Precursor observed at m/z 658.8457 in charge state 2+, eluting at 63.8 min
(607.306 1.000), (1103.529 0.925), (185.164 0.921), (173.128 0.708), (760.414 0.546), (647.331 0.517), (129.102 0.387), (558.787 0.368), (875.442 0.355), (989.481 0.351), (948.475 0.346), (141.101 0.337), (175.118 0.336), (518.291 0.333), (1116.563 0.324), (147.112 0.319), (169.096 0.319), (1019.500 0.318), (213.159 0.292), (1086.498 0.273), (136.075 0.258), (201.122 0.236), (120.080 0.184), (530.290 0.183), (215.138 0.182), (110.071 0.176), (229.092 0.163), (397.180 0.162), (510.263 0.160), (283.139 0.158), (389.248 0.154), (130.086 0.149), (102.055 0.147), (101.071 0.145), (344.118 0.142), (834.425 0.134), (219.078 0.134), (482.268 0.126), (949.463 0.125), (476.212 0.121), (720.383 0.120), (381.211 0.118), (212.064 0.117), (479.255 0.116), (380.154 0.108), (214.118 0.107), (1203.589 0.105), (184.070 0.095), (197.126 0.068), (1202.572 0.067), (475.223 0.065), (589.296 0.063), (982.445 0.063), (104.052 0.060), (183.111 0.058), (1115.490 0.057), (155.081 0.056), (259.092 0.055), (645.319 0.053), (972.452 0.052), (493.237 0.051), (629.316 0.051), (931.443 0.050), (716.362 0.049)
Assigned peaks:
147.112	y1+ +K
381.211	y3+ +SF
607.306	y5+ +PE
720.383	y6+ +L
834.425	y7+ +N
948.475	y8+ +N
1116.563	y10+ +PA
558.787	y10++
201.122	b2+ +TV
129.102	y1-H2O+
130.086	y1-NH3+
589.296	y5-H2O+
931.443	y8-NH3+
183.111	b2-H2O+
173.128	a2+
283.139	internal-PAN
397.180	internal-PANN
510.263	internal-PANNL
102.055	Imm-E
120.080	Imm-F
Possible identities:
1. TVPANNLPESFK	0.99
Chemical formula: C59H93N15O19 | Calculated monoisotopic mass: 1315.6772 Da | Bonds covered: 7 of 11 | Order not fixed by the main ion series: T1-V2, P3-A4, P8-E9, S10-F11

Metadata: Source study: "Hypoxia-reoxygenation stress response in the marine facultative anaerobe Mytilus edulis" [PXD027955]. organism=Mytilus edulis. Sample details: material: digestive gland mitochondria; extract: phosphoprotein enrichment; treatment: normoxic control. For digestion, trypsin was used. MS instrument: Q Exactive.